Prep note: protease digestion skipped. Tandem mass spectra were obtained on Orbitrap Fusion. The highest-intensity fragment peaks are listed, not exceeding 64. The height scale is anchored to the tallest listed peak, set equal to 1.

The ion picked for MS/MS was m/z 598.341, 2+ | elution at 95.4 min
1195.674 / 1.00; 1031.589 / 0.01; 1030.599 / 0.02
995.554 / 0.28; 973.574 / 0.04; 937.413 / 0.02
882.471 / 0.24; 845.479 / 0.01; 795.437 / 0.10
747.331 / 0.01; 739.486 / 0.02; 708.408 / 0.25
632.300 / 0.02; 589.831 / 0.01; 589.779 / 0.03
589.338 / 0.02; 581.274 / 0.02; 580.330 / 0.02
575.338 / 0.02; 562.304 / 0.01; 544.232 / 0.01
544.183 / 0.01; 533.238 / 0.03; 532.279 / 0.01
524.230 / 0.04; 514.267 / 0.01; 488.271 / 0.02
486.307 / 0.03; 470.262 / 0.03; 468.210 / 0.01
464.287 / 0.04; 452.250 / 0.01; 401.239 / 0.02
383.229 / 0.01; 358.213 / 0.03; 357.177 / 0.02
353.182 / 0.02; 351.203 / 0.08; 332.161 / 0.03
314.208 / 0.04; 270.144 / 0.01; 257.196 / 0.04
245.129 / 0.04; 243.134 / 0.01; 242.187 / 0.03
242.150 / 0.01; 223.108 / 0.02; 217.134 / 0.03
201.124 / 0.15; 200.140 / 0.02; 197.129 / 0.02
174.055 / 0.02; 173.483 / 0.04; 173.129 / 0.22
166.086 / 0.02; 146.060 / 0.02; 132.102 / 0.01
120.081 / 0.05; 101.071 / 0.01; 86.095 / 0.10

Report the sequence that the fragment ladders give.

At charge 2+, a precursor m/z of 598.341 gives a neutral mass of 1194.667 Da.

y-ion ladder, read starting at the C-terminus, from H2O plus a proton (19.018):
y1 166.086: +147.068 = F
y2 223.108: +57.022 = G
y3 351.203: +128.095 = K
y4 464.287: +113.084 = L/I
y6 708.408: +244.121 = a gap that fits F + P, or L/I + M (order open)
y7 795.437: +87.029 = S
y8 882.471: +87.034 = S
y9 995.554: +113.083 = L/I
Last y ion to MH+: 200.12 = a gap that fits L/I + S, or T + V (order open)

b fragments, read from the N-terminus, starting with one proton (1.007):
b2 201.124: +200.117 = a gap that fits L/I + S, or T + V (order open)
b3 314.208: +113.084 = L/I
b4 401.239: +87.031 = S
b5 488.271: +87.032 = S
b(n) 845.479: +357.208 = residues not identified by this step
b(n) 973.574: +128.095 = K
b(n) 1030.599: +57.025 = G
Remainder from the last b ion to MH+ minus water: 147.07 = F

So far the sequence reads <200.117>LSS<244.121>LKGF, with masses in place of the unread parts. Any L could be I.

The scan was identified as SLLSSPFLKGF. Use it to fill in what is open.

200.117 Da is SL, whose residues add up to 200.116.
244.121 Da is PF, whose residues add up to 244.121.
Calculated mass 1194.665 Da; observed 1194.667 Da.

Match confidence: 99%
Ions assigned:
1195.67 parent
995.55 y9
708.41 y6
882.47 y8
173.13 a2
201.12 b2
795.44 y7
86.10 immonium L/I
351.20 y3
120.08 immonium F
245.13 int(PF)
314.21 b3
464.29 y4
973.57 b9
217.13 int(PF-CO)
358.21 int(PFL)
332.16 int(SPF)
486.31 int(PFLK)
470.26 b5-H2O
242.19 int(LK)
166.09 y1
1030.60 b10
223.11 y2
589.34 parent-H2O++
401.24 b4
488.27 b5
383.23 b4-H2O
845.48 b8
589.83 parent-NH3++